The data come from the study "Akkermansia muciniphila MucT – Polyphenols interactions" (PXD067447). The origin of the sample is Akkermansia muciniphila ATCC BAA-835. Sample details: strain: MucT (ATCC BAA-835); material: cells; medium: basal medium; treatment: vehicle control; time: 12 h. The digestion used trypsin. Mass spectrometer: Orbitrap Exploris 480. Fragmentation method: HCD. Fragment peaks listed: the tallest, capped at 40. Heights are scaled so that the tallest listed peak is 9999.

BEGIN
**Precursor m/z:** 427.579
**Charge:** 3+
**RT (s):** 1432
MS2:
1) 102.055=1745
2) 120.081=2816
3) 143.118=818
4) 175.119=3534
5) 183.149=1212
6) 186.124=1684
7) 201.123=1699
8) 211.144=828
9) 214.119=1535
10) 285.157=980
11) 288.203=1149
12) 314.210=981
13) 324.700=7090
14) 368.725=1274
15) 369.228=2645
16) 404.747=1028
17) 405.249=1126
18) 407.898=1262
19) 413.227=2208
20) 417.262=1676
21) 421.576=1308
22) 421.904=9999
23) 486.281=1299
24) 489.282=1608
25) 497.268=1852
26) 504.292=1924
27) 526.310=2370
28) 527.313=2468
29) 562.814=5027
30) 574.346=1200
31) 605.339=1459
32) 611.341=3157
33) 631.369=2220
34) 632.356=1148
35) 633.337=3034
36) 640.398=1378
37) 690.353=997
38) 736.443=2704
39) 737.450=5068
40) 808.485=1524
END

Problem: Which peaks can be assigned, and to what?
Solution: [(175.119, "y1"), (288.203, "y2"), (324.700, "y5++"), (489.282, "y8++"), (562.814, "y9++"), (417.262, "b3"), (504.292, "b4"), (633.337, "b5"), (690.353, "b6"), (497.268, "b8++"), (574.346, "y4-NH3"), (631.369, "y5-NH3"), (486.281, "b4-H2O"), (605.339, "a5"), (421.576, "precursor-H2O+++"), (421.904, "precursor-NH3+++"), (201.123, "internal LS"), (102.055, "imm. E"), (120.081, "imm. F")]

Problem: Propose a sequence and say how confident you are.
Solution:
* RFLSEGFRLR, probability 99%

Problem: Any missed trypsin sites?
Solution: After R1 and R8; 2 in total.